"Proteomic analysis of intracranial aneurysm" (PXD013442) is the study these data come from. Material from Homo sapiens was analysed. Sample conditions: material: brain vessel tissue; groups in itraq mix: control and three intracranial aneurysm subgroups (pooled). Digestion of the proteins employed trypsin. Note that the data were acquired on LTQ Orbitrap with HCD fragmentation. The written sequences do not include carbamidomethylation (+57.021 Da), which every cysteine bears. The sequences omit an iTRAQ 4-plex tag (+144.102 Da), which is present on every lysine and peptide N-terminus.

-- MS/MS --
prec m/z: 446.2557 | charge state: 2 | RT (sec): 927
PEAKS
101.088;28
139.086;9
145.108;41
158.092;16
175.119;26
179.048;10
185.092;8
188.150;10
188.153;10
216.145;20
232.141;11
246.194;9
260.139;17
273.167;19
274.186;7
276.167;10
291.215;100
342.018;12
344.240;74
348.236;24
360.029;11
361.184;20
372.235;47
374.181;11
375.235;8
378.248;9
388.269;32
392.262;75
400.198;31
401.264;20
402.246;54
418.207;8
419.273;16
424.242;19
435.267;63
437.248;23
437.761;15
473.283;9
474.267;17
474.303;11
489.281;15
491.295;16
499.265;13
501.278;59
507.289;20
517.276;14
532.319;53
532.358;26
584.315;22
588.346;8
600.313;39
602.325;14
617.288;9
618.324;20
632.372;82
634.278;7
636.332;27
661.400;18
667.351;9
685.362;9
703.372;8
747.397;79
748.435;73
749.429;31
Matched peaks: 175.119 y1; 274.186 y2; 375.235 y3; 474.303 y4; 632.372 y6; 260.139 b1; 418.207 b3; 517.276 b4; 618.324 b5; 158.092 y1-17; 400.198 b3-18; 499.265 b4-18; 600.313 b5-18; 232.141 a1; 489.281 a4; 437.248 prec-18^2; 145.108 cleaved tag
Sequences that fit: {"DGTVTVR": "99%"}
Mods: only the fixed ones
Theoretical neutral mass: 890.4943 Da
Precursor error: +2.8 ppm
Intensity explained: 23%
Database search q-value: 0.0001
Stretches of unproven order: G2-T3